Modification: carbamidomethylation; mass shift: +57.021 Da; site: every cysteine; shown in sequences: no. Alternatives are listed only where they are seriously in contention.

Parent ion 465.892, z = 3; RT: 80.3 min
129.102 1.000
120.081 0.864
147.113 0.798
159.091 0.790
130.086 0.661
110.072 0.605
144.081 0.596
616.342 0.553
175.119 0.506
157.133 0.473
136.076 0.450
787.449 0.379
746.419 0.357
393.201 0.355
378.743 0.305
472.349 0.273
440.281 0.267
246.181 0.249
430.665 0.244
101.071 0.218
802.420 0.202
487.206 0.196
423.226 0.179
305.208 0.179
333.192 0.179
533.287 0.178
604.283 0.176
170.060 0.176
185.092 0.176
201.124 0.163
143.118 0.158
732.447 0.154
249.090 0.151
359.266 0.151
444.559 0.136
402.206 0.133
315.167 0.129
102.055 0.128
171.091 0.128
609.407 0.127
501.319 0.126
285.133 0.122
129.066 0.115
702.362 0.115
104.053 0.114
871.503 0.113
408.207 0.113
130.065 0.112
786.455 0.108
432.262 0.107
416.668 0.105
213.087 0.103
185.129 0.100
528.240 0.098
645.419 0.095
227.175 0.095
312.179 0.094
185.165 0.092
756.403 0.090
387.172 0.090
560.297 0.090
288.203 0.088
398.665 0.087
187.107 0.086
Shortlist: {"M(+15.99)ETM(+15.99)DFHLLVK": "confident, 99%"}
Calculated mass: 1394.6574 Da | Explained intensity: 39% | Bond coverage: 8 of 10 | From protein: Transmembrane and immunoglobulin domain-containing protein 1 (Tmigd1, Q9D7L8) | Order not shown by the fragments: M1-E2, T3-M4
Peaks accounted for: 102.055 [E immonium] | 104.053 [M immonium] | 110.072 [H immonium] | 120.081 [F immonium] | 129.102 [y1-H2O] | 130.086 [y1-NH3] | 147.113 [y1] | 213.087 [b2-CH4SO] | 246.181 [y2] | 249.090 [a2] | 305.208 [y5^2] | 359.266 [y3] | 378.743 [y6^2] | 444.559 [p-CH4SO^3] | 472.349 [y4] | 560.297 [y9^2] | 609.407 [y5] | 871.503 [y7]

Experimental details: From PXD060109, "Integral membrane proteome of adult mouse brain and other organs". Species sampled: Mus musculus. Sample conditions: genotype: wild type; material: kidney; extract: integral membrane fraction (carbonate-extracted); time: adult. Proteins were proteolysed with trypsin.